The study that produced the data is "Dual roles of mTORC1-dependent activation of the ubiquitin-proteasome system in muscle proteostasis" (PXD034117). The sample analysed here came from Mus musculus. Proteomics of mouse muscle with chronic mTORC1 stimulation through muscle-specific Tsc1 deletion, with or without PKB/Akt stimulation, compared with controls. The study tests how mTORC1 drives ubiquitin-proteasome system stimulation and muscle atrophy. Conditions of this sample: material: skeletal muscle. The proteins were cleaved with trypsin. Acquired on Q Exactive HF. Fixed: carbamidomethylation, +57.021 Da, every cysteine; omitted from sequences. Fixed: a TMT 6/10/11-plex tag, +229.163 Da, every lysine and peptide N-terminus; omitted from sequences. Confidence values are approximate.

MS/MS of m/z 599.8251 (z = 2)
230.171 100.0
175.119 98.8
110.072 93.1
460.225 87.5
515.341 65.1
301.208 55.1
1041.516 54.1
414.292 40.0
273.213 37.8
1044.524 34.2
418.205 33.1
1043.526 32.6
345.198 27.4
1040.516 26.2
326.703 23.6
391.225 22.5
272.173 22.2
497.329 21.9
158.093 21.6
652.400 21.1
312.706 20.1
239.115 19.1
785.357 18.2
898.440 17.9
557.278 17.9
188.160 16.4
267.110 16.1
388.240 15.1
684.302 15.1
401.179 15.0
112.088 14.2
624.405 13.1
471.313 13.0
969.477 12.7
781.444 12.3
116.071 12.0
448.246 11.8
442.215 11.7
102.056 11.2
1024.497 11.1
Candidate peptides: {"ALTHENER": "99%"}
Modifications: only the fixed ones; Theoretical neutral mass: 1197.6305 Da; Precursor error: +4.3 ppm; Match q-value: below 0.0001; Protein match: Optineurin (Optn, Q8K3K8); Measured neutral mass: 1197.636 Da
Marked peaks:
230.171 100.0 [whole tag]
175.119 98.8 [y1]
110.072 93.1 [immonium H]
460.225 87.5 [?]
515.341 65.1 [b3]
301.208 55.1 [b1]
1041.516 54.1 [?]
414.292 40.0 [b2]
273.213 37.8 [a1]
1044.524 34.2 [?]
418.205 33.1 [y3]
1043.526 32.6 [?]
345.198 27.4 [?]
1040.516 26.2 [?]
326.703 23.6 [b4++]
391.225 22.5 [b5++]
272.173 22.2 [?]
497.329 21.9 [b3-H2O]
158.093 21.6 [y1-NH3]
652.400 21.1 [b4]
312.706 20.1 [?]
239.115 19.1 [int. TH]
785.357 18.2 [y6]
898.440 17.9 [y7]
557.278 17.9 [?]
188.160 16.4 [?]
267.110 16.1 [int. HE]
388.240 15.1 [?]
684.302 15.1 [y5]
401.179 15.0 [y3-NH3]
112.088 14.2 [immonium R-NH3]
624.405 13.1 [a4]
471.313 13.0 [?]
969.477 12.7 [?]
781.444 12.3 [b5]
116.071 12.0 [?]
448.246 11.8 [b6++]
442.215 11.7 [?]
102.056 11.2 [immonium E]
1024.497 11.1 [?]